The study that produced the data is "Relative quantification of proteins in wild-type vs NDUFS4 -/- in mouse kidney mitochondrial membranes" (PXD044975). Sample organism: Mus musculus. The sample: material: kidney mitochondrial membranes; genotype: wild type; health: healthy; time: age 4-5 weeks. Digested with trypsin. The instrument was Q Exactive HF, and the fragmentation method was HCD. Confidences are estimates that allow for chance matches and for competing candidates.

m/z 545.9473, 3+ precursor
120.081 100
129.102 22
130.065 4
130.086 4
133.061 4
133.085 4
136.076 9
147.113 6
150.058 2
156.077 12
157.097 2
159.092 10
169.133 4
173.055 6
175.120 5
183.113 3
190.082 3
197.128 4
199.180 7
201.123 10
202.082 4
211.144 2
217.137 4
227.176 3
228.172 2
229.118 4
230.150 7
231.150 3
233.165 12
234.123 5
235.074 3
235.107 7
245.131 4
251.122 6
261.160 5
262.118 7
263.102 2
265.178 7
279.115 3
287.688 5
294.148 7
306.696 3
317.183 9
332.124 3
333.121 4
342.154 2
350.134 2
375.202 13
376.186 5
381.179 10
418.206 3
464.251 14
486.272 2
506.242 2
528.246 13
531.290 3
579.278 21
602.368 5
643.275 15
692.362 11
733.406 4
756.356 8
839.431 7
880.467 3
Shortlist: {"VKNFLMFLDFSM[Oxidation]K": "high, 99%"}
Modifications: oxidation on M12 | Chemical formula: C77H118N16O19S2 | Precursor mass error: +0.0 ppm | Matched intensity: 61% | Bond coverage: 9 of 12 | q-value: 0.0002 | Stretches of unproven order: V1-K2, N3-L5
Annotated peaks: 120.08 is imm(F) | 129.10 is y1-H2O | 130.09 is y1-NH3 | 147.11 is y1 | 211.14 is b2-NH3 | 228.17 is b2 | 230.15 is y2-CH4SO | 294.15 is y2 | 317.18 is y3-CH4SO | 332.12 is int. DFS-H2O | 350.13 is int. DFS | 375.20 is int. NFL | 376.19 is int. FLD | 381.18 is y3 | 464.25 is y4-CH4SO | 506.24 is int. NFLM | 528.25 is y4 | 579.28 is y5-CH4SO | 602.37 is b5 | 643.28 is y5 | 692.36 is y6-CH4SO | 733.41 is b6 | 756.36 is y6 | 839.43 is y7-CH4SO | 880.47 is b7